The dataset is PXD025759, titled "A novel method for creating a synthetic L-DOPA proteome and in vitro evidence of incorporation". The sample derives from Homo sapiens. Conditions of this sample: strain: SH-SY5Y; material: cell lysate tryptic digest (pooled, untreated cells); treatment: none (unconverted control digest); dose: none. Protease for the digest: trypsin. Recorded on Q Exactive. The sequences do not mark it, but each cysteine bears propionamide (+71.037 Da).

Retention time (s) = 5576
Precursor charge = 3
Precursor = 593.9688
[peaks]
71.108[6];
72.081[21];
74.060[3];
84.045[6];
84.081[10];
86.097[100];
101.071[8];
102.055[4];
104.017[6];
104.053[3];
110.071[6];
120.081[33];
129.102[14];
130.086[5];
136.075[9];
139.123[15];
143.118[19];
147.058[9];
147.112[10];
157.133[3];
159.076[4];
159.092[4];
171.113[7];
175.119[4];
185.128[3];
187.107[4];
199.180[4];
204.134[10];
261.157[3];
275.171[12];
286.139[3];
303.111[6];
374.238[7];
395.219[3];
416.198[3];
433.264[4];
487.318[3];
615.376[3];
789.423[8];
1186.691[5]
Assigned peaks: 147.11 is y1 +K | 74.06 is y1++ | 204.13 is y2 +G | 275.17 is y3 +A | 374.24 is y4 +V | 487.32 is y5 +L | 615.38 is y6 +Q | 789.42 is y7 +C | 395.22 is y7++ | 129.10 is y1-H2O | 130.09 is y1-NH3 | 187.11 is y2-NH3 | 143.12 is VA-CO internal | 157.13 is AI-CO internal | 171.11 is VA internal | 185.13 is AI internal | 303.11 is CQ internal | 416.20 is ICQ internal | 72.08 is imm(V) | 84.05 is imm(E-H2O) | 84.08 is imm(K-NH3) | 86.10 is imm(L/I) | 101.07 is imm(Q) | 102.06 is imm(E) | 120.08 is imm(F)
Candidate peptides:
1) SKEEAFDAICQLVAGK 90%
Chemical formula: C77H126N20O26S | Calculated monoisotopic mass: 1778.8873 Da | Precursor mass error: -1.5 ppm | Matched intensity: 78% | Bonds covered: 7 of 15 | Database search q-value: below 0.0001 | Species: Homo sapiens | Residues whose order the peaks leave open: S1-I9